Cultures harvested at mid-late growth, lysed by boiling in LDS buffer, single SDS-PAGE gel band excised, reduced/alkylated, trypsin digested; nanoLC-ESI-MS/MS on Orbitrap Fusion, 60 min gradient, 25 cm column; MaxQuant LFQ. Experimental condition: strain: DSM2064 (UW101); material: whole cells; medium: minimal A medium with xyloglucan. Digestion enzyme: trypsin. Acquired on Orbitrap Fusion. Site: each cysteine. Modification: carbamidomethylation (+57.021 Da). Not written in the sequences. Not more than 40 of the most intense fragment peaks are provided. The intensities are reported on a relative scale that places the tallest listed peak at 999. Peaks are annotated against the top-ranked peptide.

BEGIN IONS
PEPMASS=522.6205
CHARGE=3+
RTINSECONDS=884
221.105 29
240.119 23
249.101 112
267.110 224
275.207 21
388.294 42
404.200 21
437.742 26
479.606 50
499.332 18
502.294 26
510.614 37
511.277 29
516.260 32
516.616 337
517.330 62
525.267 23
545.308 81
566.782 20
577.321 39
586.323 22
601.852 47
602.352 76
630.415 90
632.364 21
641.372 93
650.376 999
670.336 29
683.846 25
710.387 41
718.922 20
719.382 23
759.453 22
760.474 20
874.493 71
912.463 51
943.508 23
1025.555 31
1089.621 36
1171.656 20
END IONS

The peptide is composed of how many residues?
It contains 13 residues.

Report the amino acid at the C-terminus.
K, lysine.

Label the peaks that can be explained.
- y2 +KK, 275.21
- y3 +I, 388.29
- y4 +E, 517.33
- y5 +L, 630.42
- y6 +E, 759.45
- y7 +D, 874.49
- y7 2+, 437.74
- y9 +SK, 1089.62
- y9 2+, 545.31
- y10 2+ +L, 601.85
- y11 2+ +P, 650.38
- y12 2+ +H, 718.92
- y12 3+, 479.61
- b2 +EH, 267.11
- b7 2+, 404.20
- b9 2+ +EL, 525.27
- b12 2+ +EIK, 710.39
- y4-H2O, 499.33
- y11-H2O 2+, 641.37
- b2-H2O, 249.10
- b9-H2O 2+, 516.26
- precursor-H2O 3+, 516.62
- int. PLSKDE, 670.34

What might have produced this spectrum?
EHPLSKDELEIKK
Match confidence: very high, 99%
Not ruled out: -